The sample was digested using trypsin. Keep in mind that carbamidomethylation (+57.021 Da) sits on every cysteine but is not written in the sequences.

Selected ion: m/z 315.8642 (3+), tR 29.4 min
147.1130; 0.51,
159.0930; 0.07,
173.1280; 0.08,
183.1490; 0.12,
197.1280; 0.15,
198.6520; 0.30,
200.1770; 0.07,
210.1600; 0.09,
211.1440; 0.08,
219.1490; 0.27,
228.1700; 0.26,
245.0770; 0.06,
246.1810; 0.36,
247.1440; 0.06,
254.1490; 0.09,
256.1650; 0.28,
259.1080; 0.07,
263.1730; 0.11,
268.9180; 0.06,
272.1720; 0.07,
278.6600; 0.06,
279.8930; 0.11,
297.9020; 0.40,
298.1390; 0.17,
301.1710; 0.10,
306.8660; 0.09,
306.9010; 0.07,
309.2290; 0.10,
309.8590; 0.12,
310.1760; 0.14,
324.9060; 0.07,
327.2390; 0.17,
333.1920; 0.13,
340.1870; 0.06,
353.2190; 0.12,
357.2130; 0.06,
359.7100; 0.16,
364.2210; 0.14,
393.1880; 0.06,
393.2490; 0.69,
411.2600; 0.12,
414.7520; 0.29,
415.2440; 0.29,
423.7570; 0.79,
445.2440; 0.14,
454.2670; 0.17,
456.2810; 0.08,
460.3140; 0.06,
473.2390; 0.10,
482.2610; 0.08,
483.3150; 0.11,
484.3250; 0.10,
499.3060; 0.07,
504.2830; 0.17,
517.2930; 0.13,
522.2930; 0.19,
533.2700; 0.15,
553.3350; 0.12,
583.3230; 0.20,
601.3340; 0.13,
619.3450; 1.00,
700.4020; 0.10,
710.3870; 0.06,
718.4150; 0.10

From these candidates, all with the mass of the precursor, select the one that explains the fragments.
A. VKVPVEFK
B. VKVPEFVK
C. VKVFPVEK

Choice B (VKVPEFVK). Count of matched b and y ions: 9 for A, 14 for B and 8 for C.

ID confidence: 99%
Matched peaks: [(147.11, "y1"), (197.13, "y3^2"), (200.18, "a2"), (210.16, "b2-H2O"), (211.14, "b2-NH3"), (219.15, "internal FV-CO"), (228.17, "b2"), (246.18, "y2"), (247.14, "internal FV"), (301.17, "y5-H2O^2"), (309.23, "b3-H2O"), (309.86, "prec-H2O^3"), (310.18, "y5^2"), (327.24, "b3"), (359.71, "y6^2"), (393.25, "y3"), (414.75, "y7-H2O^2"), (415.24, "y7-NH3^2"), (423.76, "y7^2"), (454.27, "internal KVPE"), (473.24, "internal VPEF"), (504.28, "y4-H2O"), (522.29, "y4"), (553.34, "b5"), (601.33, "y5-H2O"), (619.35, "y5"), (700.40, "b6"), (718.42, "y6")]